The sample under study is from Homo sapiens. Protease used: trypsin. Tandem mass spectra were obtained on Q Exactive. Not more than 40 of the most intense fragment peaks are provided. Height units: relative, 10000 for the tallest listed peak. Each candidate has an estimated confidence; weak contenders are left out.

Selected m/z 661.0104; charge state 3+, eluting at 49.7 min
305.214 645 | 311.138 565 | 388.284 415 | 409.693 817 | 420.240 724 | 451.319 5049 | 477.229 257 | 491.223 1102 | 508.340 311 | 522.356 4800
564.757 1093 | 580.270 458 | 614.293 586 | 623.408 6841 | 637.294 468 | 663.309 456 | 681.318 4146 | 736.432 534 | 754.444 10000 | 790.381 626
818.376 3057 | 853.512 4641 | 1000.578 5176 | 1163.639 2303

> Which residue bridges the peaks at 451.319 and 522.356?
That is a gap of 71.037, so it matches alanine (A) (residue mass 71.037).

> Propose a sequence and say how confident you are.
[TMTpro]-DC[Carbamidomethyl]THYFVMTAK[TMTpro]
Probability: 99%
Lower-ranked matches: nothing close

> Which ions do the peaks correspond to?
754.444 -> y4+; 623.408 -> y3+; 1000.578 -> y6+; 451.319 -> y1+; 522.356 -> y2+; 853.512 -> y5+; 681.318 -> b3+; 818.376 -> b4+; 1163.639 -> y7+; 491.223 -> b5++; 564.757 -> b6++; 409.693 -> b4++; 420.240 -> b1+; 305.214 -> intact tag; 790.381 -> a4+; 614.293 -> b7++; 311.138 -> int YF; 736.432 -> y4-H2O+; 580.270 -> b2+; 663.309 -> b3-H2O+